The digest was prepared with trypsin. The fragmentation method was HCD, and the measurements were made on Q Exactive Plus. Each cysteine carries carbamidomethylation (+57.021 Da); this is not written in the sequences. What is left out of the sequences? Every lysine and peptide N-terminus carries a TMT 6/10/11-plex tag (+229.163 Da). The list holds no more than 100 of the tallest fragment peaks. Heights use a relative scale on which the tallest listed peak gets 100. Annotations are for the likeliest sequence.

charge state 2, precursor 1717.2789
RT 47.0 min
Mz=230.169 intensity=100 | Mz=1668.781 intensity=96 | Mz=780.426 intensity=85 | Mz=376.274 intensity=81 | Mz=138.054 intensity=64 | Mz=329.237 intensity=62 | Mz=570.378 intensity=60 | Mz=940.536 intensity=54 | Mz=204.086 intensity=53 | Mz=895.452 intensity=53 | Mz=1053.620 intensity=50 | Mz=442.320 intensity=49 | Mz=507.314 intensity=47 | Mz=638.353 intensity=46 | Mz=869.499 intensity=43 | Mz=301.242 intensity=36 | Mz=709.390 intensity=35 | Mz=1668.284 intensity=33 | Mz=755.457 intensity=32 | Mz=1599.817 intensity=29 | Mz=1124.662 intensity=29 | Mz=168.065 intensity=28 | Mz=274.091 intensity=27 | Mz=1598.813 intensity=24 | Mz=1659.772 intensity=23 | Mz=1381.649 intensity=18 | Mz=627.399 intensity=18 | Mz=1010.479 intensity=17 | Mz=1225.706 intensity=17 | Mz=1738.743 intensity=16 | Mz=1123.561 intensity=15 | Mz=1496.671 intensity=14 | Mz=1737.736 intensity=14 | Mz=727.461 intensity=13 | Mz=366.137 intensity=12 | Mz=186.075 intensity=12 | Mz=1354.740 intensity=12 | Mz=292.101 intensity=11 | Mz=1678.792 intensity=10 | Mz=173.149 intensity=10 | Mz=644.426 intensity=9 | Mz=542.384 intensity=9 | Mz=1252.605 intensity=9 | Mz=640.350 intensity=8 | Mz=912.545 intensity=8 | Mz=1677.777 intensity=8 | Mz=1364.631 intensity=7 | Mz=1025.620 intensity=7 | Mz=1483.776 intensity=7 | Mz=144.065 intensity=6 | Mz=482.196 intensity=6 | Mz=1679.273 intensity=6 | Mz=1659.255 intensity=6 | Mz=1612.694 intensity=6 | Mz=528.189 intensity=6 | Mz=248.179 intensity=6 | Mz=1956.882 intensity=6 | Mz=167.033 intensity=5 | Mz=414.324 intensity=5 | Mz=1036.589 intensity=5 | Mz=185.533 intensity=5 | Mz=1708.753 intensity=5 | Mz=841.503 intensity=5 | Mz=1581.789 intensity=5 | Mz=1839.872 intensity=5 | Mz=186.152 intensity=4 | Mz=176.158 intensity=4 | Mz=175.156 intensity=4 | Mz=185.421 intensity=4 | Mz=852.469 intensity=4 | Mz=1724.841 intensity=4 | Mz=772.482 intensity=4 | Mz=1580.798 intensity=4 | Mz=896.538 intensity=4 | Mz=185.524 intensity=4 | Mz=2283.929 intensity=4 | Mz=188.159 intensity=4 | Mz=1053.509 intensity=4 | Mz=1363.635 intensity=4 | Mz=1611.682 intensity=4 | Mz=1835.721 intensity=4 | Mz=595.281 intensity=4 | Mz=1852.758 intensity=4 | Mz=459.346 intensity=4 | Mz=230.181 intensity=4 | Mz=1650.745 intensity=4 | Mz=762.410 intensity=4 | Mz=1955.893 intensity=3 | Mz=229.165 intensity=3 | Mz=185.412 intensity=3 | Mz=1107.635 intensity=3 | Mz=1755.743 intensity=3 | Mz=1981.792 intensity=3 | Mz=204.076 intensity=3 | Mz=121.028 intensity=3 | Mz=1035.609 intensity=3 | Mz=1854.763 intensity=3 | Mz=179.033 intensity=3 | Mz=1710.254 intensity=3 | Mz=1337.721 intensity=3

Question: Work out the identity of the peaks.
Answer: 376.274 y1, 507.314 y2, 638.353 y3, 709.390 y4, 780.426 y5, 895.452 y6, 1010.479 y7, 1123.561 y8, 1252.605 y9, 1381.649 y10, 1496.671 y11, 1835.721 y14, 329.237 b1, 442.320 b2, 570.378 b3, 627.399 b4, 755.457 b5, 869.499 b6, 940.536 b7, 1053.620 b8, 1124.662 b9, 1225.706 b10, 1354.740 b11, 1483.776 b12, 1598.813 b13, 1363.635 y10-H2O, 1364.631 y10-NH3, 1737.736 y14-H3PO4, 1852.758 y15-H3PO4, 1981.792 y16-H3PO4, 852.469 b6-NH3, 1035.609 b8-H2O, 1036.589 b8-NH3, 1107.635 b9-NH3, 1337.721 b11-NH3, 1580.798 b13-H2O, 1581.789 b13-NH3, 1724.841 b15-H3PO4, 1839.872 b16-H3PO4, 301.242 a1, 414.324 a2, 542.384 a3, 727.461 a5, 841.503 a6, 912.545 a7, 1025.620 a8, 1668.284 precursor-H3PO4++, 1708.753 precursor-NH3++, 230.169 tag ion, 1599.817 b13 isotope, 1668.781 precursor-H3PO4++ isotope, 1738.743 y14-H3PO4 isotope

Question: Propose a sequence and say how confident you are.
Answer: VLQGQNALATEEDGS[Phospho]DDEELDDAAMMK, probability 0.99